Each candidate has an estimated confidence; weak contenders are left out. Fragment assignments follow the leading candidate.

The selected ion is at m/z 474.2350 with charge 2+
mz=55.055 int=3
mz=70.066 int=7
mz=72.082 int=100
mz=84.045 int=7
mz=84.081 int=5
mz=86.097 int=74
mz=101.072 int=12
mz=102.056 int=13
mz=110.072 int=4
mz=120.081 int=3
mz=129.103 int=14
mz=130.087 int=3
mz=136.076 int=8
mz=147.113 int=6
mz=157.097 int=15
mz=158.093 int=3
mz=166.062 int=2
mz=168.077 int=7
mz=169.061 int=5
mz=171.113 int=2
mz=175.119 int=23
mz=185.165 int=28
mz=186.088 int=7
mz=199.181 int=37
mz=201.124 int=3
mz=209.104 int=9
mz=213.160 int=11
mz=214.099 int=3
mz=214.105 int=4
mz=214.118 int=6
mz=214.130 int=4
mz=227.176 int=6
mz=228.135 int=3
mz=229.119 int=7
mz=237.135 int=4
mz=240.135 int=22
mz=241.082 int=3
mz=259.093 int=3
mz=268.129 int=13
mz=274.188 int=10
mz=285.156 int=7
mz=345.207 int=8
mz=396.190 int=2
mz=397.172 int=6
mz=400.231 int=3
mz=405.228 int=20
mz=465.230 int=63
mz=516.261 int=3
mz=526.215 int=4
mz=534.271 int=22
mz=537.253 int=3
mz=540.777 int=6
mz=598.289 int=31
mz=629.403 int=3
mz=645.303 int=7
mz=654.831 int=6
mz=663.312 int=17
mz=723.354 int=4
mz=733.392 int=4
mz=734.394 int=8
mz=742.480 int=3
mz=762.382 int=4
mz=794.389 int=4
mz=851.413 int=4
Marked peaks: {"y_1 +R": 175.119, "y_2 +V": 274.188, "y_3 +M": 405.228, "y_4 +E": 534.271, "y_5 +E": 663.312, "y_6 +V": 762.382, "b_2 +QG": 186.088, "b_3 +V": 285.156, "y_4-H2O": 516.261, "y_5-H2O": 645.303, "b_2-H2O": 168.077, "b_2-NH3": 169.061, "b_3-NH3": 268.129, "b_4-H2O": 396.190, "b_4-NH3": 397.172, "b_5-NH3": 526.215, "a_1": 101.072, "a_2": 158.093, "prec-H2O^2": 465.230, "int. GV-CO": 129.103, "int. GV": 157.097, "int. VE-CO": 201.124, "int. VE": 229.119, "int. EE-H2O": 241.082, "int. EE": 259.093, "immonium V": 72.082, "immonium E-H2O": 84.045, "immonium E": 102.056}
What it could be: {"QGVEEMVR": "confident"}
PTMs: none
Precursor error: +1.3 ppm
Bonds covered: 6 of 7
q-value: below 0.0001
From protein: UDP-glucuronic acid decarboxylase 1 (CNAG_03322, J9VQK9)
Position in protein: 392-399
Organism: Cryptococcus neoformans
Residues whose order the peaks leave open: Q1-G2

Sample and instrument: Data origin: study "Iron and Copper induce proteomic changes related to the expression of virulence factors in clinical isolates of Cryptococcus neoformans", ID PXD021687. The sample analysed here came from Cryptococcus neoformans VNI. Sample conditions: strain: clinical isolate 2807 (VNI); material: cytoplasmic protein extract of yeast cells; medium: minimal medium. Proteins were digested with trypsin. Instrument | Q Exactive HF.